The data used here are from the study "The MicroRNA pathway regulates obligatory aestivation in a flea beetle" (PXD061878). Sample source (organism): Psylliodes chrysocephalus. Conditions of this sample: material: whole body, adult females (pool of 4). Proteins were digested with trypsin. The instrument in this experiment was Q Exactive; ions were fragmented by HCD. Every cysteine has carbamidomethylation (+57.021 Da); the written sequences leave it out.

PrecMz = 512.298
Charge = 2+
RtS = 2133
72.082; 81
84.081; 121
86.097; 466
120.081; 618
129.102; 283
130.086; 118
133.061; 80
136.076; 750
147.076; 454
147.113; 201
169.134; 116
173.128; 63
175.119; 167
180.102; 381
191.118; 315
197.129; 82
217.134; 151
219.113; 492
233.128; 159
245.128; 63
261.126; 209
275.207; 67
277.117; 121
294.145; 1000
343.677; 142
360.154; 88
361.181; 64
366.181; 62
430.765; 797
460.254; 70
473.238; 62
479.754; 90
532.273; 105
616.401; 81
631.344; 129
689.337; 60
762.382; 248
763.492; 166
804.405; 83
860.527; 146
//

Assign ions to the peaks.
147.113 y1 +K, 275.207 y2 +K, 616.401 y5 +DIL, 860.527 y7 +PF, 430.765 y7++, 261.126 b2 +YP, 129.102 y1-H2O, 130.086 y1-NH3, 233.128 a2, 217.134 int(PF-CO), 245.128 int(PF), 360.154 int(PFD), 473.238 int(PFDI), 84.081 imm(K-NH3), 86.097 imm(L/I), 120.081 imm(F), 136.076 imm(Y)

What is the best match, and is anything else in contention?
YPFDILKK 99%

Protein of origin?
Medium-chain specific acyl-CoA dehydrogenase, mitochondrial (PSYICH_LOCUS7886, A0A9P0G9H5), residues 71 to 78.

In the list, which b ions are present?
b2.

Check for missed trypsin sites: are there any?
Yes, 1; the enzyme did not cut after K7.